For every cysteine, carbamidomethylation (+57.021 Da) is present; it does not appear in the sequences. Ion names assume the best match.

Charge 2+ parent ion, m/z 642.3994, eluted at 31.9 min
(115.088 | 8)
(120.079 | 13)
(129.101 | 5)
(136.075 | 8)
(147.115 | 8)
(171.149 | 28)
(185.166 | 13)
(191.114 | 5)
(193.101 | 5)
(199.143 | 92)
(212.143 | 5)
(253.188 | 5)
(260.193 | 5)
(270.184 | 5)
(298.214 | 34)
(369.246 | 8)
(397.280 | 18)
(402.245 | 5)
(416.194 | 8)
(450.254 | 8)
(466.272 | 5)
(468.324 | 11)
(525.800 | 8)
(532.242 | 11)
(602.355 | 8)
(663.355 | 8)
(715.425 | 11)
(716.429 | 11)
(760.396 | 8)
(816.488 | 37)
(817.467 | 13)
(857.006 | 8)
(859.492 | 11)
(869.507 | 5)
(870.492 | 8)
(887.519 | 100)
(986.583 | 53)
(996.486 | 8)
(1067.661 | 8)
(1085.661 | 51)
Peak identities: 147.115 [y1+], 260.193 [y2+], 602.355 [y5+], 715.425 [y6+], 816.488 [y7+], 887.519 [y8+], 986.583 [y9+], 1085.661 [y10+], 199.143 [b2+], 298.214 [b3+], 397.280 [b4+], 468.324 [b5+], 129.101 [y1-H2O+], 869.507 [y8-H2O+], 870.492 [y8-NH3+], 1067.661 [y10-H2O+], 171.149 [a2+], 270.184 [internal VVA]
Proposed sequence: VVVVATIDNLLK (confidence 0.99)
Mods: none; Elemental formula: C59H106N14O17; Backbone bonds with an ion: 8 of 11; Precursor neutral mass: 1282.784 Da; Residues whose order the peaks leave open: D8-L10

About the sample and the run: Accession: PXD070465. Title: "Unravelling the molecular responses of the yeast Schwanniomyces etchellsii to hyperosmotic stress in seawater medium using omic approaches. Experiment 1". Sample conditions: organism: Schwanniomyces etchellsii; strain: CECT 11406; material: yeast cells. The enzyme used for digestion was trypsin. Data acquired on TripleTOF 6600+.